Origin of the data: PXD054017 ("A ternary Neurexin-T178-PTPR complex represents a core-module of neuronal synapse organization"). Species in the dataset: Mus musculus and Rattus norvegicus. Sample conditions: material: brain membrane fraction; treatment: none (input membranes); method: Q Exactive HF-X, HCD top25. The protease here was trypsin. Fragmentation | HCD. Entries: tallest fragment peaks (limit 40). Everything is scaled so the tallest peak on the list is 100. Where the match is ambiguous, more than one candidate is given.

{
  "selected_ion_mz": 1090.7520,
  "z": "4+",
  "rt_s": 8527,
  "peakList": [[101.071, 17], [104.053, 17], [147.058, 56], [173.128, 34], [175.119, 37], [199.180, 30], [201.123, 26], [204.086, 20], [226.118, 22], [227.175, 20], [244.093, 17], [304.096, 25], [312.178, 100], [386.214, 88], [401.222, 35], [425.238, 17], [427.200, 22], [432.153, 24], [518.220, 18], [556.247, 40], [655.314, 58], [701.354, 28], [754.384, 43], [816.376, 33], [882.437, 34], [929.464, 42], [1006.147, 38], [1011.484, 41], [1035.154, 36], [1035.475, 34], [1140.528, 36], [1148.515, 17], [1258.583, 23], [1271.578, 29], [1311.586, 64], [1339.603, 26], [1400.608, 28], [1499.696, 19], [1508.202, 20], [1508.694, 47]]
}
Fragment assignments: 175.119 [y1], 312.178 [y2], 427.200 [y3], 556.247 [y4], 655.314 [y5], 754.384 [y6], 882.437 [y7], 1011.484 [y8], 1140.528 [y9], 1271.578 [y10], 1400.608 [y11], 1508.202 [y25(2+)], 227.175 [b2], 401.222 [b3], 199.180 [a2], 226.118 [internal PQ], 244.093 [internal NE], 304.096 [internal C[+71.0371]E], 432.153 [internal C[+71.0371]EQ], 101.071 [Imm-Q], 104.053 [Imm-M], 1508.694 [y25(2+) iso1]
Candidate peptides:
1. LLC[+71.0371]EQNEEEVSPQLFTFHEAVSQMVEMEEQVVEDHR	0.35